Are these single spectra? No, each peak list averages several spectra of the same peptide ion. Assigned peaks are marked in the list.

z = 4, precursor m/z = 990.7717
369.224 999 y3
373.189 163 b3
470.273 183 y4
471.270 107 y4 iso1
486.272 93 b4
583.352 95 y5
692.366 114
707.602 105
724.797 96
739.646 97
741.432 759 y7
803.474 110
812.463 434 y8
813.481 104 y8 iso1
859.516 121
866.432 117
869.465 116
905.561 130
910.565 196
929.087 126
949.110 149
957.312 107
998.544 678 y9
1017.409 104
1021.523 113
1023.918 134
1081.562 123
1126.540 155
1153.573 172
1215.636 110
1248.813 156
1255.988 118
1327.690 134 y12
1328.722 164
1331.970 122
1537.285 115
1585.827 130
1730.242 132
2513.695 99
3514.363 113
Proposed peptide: VIC[Carbamidomethyl]LFDTEFGPMAQILVGATIVGSIETVWAGTITPPR - 0.90
Modifications: carbamidomethylation on C3
Calculated monoisotopic mass: 3959.0577 Da
Matched intensity: 51%
Cleavages seen: 9 of 36
From protein: Phosphatidylserine decarboxylase proenzyme (psd, P0A8K1)
Location: 185-221
Order not shown by the fragments: V1-C3, F5-I25, E26-V28, G31-T32, P35-R37

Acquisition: Sample from Escherichia coli. The fragmentation method was HCD.